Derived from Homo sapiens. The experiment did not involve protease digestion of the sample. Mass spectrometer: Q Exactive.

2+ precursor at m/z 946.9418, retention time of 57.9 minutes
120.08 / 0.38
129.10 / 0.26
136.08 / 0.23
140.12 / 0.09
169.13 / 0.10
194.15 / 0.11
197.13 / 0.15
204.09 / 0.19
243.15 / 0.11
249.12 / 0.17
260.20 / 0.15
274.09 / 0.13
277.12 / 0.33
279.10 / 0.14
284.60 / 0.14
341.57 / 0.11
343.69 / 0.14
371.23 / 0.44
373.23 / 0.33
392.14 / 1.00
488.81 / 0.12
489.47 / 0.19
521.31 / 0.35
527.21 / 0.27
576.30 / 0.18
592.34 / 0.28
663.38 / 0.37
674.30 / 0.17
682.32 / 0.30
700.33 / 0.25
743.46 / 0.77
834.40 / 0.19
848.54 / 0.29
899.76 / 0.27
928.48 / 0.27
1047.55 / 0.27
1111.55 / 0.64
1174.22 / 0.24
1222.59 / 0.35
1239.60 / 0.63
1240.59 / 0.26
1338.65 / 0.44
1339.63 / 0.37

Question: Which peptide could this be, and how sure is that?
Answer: FEDYVQSM[+15.9949]DVAAFNKI
Reliability: very strong

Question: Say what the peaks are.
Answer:
120.08	F immonium
136.08	Y immonium
243.15	int(NK)
249.12	a2
260.20	y2
277.12	b2
279.10	int(DY)
392.14	b3
521.31	y4
592.34	y5
663.38	y6
1111.55	y10
1222.59	y11-NH3
1239.60	y11
1338.65	y12

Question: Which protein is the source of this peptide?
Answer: Elongation factor 1-beta (EEF1B2, P24534), residues 210 to 225.

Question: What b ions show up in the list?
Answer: b2 and b3.

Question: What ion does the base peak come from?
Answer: m/z: 392.14 | Ion: b3 | Description: the first 3 residues (FED), charge 1+